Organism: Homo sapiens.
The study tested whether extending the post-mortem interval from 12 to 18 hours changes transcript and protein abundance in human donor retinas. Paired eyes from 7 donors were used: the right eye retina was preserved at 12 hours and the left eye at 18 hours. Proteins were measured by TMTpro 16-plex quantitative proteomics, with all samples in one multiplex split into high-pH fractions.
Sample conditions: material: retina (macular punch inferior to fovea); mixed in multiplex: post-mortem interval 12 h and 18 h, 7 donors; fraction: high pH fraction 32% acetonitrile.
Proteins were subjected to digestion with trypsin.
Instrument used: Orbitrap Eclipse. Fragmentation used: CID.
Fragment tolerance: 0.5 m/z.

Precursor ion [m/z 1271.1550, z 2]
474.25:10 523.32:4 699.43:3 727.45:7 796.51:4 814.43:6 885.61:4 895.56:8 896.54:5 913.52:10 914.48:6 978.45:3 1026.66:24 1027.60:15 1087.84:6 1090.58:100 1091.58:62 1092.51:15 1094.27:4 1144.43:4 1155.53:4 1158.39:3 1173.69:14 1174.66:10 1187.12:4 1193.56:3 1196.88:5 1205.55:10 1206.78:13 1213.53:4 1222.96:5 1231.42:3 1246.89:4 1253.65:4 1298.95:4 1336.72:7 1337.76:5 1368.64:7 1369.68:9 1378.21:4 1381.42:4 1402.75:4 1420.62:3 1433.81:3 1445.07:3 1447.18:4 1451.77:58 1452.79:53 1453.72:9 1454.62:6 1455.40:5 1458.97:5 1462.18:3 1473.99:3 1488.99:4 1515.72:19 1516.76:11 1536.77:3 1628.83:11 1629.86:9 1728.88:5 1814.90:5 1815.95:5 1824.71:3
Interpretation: (tmtpro)-AFGFSVIFYDPYLQDGIER
P(correct): 0.99
PTMs: a TMTpro tag on the N-terminus | Chemical formula: C115[13C]7H174N24[15N]2O33 | Precursor error: +1.7 ppm | Cleavages seen: 9 of 18 | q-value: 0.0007 | Protein: C-terminal-binding protein 2 (CTBP2, P56545) | Organism: Homo sapiens | Order taken from the database: A1-F2, G3-F4, P11-D15, G16-R19
Labelled peaks: 474.25 y4, 1090.58 y9, 1205.55 y10, 1368.64 y11, 1515.72 y12, 1628.83 y13, 1814.90 y15, 523.32 b2, 727.45 b4, 814.43 b5, 913.52 b6, 1026.66 b7, 1173.69 b8, 1336.72 b9, 1451.77 b10, 796.51 b5-H2O, 895.56 b6-H2O, 1155.53 b8-H2O, 1433.81 b10-H2O, 885.61 a6, 914.48 b6 M+1, 1027.60 b7 M+1, 1091.58 y9 M+1, 1174.66 b8 M+1, 1337.76 b9 M+1, 1452.79 b10 M+1, 1516.76 y12 M+1, 1629.86 y13 M+1, 1815.95 y15 M+1